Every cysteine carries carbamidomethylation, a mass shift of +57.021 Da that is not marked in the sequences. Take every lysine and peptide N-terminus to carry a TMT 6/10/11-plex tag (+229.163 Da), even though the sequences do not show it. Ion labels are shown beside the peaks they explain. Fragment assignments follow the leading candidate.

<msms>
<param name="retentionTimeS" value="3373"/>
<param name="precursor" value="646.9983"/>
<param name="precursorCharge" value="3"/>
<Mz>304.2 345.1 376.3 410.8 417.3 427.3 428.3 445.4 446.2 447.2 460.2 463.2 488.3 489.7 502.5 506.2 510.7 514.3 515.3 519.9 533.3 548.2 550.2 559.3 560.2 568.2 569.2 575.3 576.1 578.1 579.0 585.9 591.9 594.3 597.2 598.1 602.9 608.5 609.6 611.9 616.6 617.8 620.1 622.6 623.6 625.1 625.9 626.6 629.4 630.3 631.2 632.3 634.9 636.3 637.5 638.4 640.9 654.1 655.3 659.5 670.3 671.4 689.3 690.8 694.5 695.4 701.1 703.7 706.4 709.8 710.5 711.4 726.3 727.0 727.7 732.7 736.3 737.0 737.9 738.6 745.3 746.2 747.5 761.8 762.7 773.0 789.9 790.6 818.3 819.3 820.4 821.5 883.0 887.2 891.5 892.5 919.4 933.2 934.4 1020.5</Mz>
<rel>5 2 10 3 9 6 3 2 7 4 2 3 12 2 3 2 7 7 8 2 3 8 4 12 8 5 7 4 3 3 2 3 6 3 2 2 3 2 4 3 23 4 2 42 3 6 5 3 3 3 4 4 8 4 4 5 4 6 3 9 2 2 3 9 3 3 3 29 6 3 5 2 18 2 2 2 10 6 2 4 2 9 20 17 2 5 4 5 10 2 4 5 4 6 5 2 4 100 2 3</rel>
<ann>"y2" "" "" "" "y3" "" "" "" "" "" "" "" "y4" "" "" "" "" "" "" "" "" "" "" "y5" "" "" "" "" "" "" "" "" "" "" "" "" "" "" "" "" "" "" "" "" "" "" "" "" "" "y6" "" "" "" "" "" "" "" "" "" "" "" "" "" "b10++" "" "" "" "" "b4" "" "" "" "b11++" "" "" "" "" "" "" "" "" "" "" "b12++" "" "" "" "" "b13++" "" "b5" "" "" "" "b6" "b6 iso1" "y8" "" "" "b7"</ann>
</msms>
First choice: LYTVNAEECAAALER (90%)
Mods: only the fixed ones
Bonds covered: 9 of 14
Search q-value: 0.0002
Protein: Enoyl-CoA delta isomerase 3, peroxisomal (Eci3, Q78JN3)
Protein positions: 281-295
Species: Mus musculus
Neutral mass: 1937.973 Da
Order taken from the database: L1-V4, E8-C9, E14-R15

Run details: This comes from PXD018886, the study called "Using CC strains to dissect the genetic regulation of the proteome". The biological source of the sample is Mus musculus. Sample conditions: material: liver; strain: Collaborative Cross inbred strains (mixed); mixed: 10 Collaborative Cross mice of both sexes plus pooled reference channel. Enzyme: trypsin. Instrument used: Orbitrap Fusion Lumos. Fragmentation used: CID. Fragments were measured at unit resolution, so match them within 0.5 m/z.